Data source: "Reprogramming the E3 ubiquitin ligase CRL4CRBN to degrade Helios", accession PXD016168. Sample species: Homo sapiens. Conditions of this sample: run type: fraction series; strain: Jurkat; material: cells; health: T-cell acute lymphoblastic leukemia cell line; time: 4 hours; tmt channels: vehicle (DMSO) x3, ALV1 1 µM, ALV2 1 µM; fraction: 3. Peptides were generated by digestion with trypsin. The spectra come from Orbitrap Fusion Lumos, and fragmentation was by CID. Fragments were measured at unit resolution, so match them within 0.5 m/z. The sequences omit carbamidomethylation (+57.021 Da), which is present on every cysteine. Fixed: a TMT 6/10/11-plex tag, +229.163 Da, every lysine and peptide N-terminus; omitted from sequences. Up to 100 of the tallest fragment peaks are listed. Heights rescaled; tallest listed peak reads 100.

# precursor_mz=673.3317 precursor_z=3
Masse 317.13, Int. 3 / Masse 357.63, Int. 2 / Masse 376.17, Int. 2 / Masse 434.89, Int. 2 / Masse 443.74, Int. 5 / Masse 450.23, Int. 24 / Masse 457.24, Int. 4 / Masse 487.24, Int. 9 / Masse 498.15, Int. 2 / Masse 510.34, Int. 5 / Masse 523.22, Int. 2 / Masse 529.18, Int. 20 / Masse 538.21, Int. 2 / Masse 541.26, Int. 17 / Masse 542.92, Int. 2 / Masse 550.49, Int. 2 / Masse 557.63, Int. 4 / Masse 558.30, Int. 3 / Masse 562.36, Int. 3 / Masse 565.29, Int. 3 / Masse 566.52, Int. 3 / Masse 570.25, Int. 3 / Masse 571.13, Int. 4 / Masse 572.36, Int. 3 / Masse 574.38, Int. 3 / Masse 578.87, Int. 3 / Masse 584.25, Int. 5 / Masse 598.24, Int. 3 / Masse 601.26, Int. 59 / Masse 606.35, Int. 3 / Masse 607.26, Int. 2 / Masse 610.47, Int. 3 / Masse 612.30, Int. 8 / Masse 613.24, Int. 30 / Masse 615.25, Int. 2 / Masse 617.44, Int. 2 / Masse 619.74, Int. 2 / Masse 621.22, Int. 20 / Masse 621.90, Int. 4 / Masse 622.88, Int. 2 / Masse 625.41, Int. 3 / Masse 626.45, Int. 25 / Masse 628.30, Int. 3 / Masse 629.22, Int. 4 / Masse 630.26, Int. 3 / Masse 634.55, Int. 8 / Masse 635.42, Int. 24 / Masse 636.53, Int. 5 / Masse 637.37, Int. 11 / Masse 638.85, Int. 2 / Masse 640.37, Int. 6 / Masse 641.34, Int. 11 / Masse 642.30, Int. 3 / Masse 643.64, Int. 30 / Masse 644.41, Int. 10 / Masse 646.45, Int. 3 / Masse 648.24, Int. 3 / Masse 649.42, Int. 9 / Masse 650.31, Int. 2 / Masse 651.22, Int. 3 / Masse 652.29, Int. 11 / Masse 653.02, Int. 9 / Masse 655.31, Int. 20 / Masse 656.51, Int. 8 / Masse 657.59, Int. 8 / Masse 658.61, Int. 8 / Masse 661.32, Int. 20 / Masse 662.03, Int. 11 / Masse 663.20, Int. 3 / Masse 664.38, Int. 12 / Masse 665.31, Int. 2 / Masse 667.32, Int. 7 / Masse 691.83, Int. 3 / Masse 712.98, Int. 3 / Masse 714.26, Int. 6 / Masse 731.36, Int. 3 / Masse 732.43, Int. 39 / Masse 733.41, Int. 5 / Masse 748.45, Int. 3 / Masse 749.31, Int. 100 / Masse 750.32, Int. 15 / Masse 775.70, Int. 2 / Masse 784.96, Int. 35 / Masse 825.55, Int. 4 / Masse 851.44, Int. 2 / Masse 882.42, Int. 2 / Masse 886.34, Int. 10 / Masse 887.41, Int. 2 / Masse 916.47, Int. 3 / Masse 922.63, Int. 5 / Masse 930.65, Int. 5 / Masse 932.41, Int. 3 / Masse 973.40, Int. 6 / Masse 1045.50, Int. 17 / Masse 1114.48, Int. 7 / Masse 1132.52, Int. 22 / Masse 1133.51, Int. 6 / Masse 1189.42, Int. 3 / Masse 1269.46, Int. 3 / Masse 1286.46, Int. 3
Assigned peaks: 749.31 [y6]; 732.43 [b6]; 784.96 [b14^2]; 643.64 [y11^2]; 626.45 [b11-H2O^2]; 450.23 [y3]; 635.42 [b11^2]; 1132.52 [b10]; 661.32 [b5]; 1045.50 [b9]; 750.32 [y6 M+1]; 652.29 [y5]; 886.34 [y7]; 487.24 [b3 or y8^2]; 1114.48 [b10-H2O]; 973.40 [y8]; 1133.51 [b10 M+1]; 733.41 [b6 M+1]; 565.29 [y4]; 1286.46 [y11]; 916.47 [b8]; 1189.42 [y10]; 574.38 [b4]; 317.13 [b1]; 851.44 [y16^2]; 887.41 [y7 M+1]
Proposed peptides:
1. SLGSSAPSESHPSDFQR (0.99)
Elemental formula: C82[13C]4H133N24[15N]O31; Explained intensity: 48%; Backbone bonds with an ion: 12 of 16; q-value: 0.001; Protein match: Regulation of nuclear pre-mRNA domain-containing protein 2 (RPRD2, Q5VT52); Location: 694-710; Protein's organism: Homo sapiens; Peptide ends: one end was not made by the enzyme